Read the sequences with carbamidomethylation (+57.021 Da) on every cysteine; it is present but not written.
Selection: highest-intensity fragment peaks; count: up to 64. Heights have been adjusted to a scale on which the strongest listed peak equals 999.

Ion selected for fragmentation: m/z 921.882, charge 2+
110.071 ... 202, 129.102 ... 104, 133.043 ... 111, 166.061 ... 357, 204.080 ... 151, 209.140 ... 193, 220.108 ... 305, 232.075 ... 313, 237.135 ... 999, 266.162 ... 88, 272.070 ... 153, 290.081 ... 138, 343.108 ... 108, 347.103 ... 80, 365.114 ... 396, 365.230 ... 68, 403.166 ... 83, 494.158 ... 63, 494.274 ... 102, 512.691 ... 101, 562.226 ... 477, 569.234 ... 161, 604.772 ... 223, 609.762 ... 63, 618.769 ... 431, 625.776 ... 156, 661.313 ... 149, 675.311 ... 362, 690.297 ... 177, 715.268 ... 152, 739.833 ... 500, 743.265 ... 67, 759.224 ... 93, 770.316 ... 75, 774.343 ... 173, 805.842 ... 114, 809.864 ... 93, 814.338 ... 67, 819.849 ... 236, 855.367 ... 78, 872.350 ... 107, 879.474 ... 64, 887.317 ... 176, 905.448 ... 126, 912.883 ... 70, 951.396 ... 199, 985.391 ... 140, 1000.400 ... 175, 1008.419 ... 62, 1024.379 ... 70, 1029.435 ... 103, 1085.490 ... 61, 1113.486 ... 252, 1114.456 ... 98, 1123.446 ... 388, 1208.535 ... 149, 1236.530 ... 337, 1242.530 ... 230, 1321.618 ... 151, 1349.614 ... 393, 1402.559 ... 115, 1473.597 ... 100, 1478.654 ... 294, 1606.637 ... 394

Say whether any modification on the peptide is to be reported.
No, none.

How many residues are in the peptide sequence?
Residue count: 15.

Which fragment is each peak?
365.114 -> y3; 494.158 -> y4; 1029.435 -> y9; 1606.637 -> y13; 872.350 -> y14++; 237.135 -> b2; 365.230 -> b3; 494.274 -> b4; 814.338 -> b6; 951.396 -> b7; 1008.419 -> b8; 1123.446 -> b9; 562.226 -> b9++; 1236.530 -> b10; 618.769 -> b10++; 1349.614 -> b11; 675.311 -> b11++; 1478.654 -> b12; 739.833 -> b12++; 819.849 -> b13++; 855.367 -> b14++; 347.103 -> y3-H2O; 609.762 -> b10-H2O++; 209.140 -> a2; 1208.535 -> a10; 1321.618 -> a11; 912.883 -> p-H2O++; 204.080 -> CA-CO internal; 232.075 -> CA internal; 266.162 -> HK internal; 272.070 -> EC-H2O internal; 290.081 -> EC internal; 403.166 -> LEC internal; 110.071 -> Imm-H; 133.043 -> Imm-C(cam)

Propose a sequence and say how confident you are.
1. VHKECCHGDLLECAD (high, 99%)

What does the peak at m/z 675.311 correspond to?
m/z 675.311 is due to b11++, that is, the first 11 residues (VHKECCHGDLL), charge 2+.